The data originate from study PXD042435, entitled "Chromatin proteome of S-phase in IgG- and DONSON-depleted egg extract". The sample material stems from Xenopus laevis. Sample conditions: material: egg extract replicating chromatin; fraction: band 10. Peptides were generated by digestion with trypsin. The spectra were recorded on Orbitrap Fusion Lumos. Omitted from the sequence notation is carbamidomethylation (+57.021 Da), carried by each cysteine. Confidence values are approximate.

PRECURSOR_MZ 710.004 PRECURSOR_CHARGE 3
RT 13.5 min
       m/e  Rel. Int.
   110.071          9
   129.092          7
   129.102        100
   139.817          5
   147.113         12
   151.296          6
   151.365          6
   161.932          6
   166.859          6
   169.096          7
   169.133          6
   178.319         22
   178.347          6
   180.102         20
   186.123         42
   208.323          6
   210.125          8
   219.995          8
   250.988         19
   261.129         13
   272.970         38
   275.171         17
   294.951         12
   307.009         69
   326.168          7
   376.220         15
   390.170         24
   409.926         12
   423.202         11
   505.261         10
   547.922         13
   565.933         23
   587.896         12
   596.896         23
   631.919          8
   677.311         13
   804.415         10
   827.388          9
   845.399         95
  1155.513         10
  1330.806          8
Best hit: LM(ox)ELHGEGGGTGKPAGDETGAK (prob. 0.90)
Elemental formula: C87H142N26O34S; Calculated monoisotopic mass: 2126.9902 Da; Protein match: Small ribosomal subunit protein eS1A (rps3a-a, Q801S3); Location: 228-249; Species: Xenopus laevis; Residues whose order the peaks leave open: L1-M2, L4-G12, P14-A15, G16-D17, G20-A21
Labelled peaks: 110.071 Imm-H, 129.102 y1-H2O, 147.113 y1, 180.102 y4-NH3^2, 261.129 b2, 275.171 y3, 376.220 y4, 390.170 b3, 423.202 y9^2, 505.261 y5, 677.311 y7, 827.388 y9-H2O, 845.399 y9, 1155.513 b12